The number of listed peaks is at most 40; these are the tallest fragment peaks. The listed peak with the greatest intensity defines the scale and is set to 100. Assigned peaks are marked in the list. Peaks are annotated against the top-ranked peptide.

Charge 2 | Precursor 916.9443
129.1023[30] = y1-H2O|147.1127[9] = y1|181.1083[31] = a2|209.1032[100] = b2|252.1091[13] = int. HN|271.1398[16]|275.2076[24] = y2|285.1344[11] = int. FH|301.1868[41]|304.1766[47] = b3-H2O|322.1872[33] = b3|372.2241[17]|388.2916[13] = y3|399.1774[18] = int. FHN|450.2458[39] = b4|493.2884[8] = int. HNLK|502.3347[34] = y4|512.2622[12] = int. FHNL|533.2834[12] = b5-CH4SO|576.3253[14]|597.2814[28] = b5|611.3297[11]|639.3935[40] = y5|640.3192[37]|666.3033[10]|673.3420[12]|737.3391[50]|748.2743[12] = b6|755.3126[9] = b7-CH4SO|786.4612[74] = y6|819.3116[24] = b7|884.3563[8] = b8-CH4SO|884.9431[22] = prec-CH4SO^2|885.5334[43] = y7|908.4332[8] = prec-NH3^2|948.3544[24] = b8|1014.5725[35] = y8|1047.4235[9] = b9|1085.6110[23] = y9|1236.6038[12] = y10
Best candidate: HALQM[Oxidation]C[Trioxidation]AEVFHNLKK
Estimated probability: 90%
PTMs: oxidation on M5 and trioxidation on C6 | Theoretical neutral mass: 1831.8709 Da | Error: +1.7 ppm

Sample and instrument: Sample details: organism: SEM1b microbial consortium (Ruminiclostridium thermocellum, Coprothermobacter proteolyticus, Methanothermobacter thermautotrophicus and others); material: cells from culture; medium: spruce cellulose medium; time: 23 h. Protein digestion was performed with trypsin. Spectra were acquired by HCD fragmentation; the instrument was Q Exactive.